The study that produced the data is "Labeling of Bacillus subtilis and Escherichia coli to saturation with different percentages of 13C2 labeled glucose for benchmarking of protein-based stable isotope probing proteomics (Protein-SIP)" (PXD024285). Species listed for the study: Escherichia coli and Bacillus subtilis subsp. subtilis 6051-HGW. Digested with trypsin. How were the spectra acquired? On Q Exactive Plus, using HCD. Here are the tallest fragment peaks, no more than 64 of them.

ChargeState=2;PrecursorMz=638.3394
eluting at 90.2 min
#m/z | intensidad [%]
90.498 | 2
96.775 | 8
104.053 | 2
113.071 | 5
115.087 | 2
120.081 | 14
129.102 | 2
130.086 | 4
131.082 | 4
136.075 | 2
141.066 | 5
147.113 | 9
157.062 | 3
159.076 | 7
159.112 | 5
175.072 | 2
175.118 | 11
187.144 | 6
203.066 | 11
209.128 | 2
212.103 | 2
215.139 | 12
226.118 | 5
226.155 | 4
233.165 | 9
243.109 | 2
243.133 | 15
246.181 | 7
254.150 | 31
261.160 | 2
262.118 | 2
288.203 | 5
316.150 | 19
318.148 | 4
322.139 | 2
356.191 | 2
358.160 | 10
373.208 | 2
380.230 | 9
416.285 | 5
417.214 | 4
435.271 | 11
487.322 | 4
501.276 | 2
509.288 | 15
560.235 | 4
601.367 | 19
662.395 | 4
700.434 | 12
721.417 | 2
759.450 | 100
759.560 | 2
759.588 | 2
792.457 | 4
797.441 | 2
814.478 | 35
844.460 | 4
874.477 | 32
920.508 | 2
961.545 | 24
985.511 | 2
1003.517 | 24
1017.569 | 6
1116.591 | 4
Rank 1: GTLEDPNLFIR selected as M+1 (0.90)
Formula: C57H91N15O18
Backbone bonds with an ion: 8 of 10
Observed mass: 1274.664 Da (M+1 peak)
Residues whose order the peaks leave open: G1-T2, N7-L8
Peaks accounted for:
* 120.08 = imm. F
* 131.08 = a_2
* 141.07 = b_2-H2O
* 159.08 = b_2
* 175.12 = y_1
* 187.14 = internal TL-CO
* 212.10 = internal PN
* 215.14 = internal TL
* 233.17 = internal LF-CO
* 243.13 = internal LE
* 254.15 = b_3-H2O
* 261.16 = internal LF
* 288.20 = y_2
* 358.16 = internal LED
* 380.23 = y_6++
* 435.27 = y_3
* 662.40 = y_5
* 759.45 = y_6
* 874.48 = y_7
* 985.51 = y_8-H2O
* 1003.52 = y_8
Another precursor seems to contribute: SDLFNVNAGIVK, charge 2, m/z 638.85; its peaks: y_1 147.11, b_2 203.07, y_2 246.18, b_3 316.15, y_4 416.29, y_5 487.32, y_6 601.37, y_7 700.43, y_8 814.48, y_9 961.55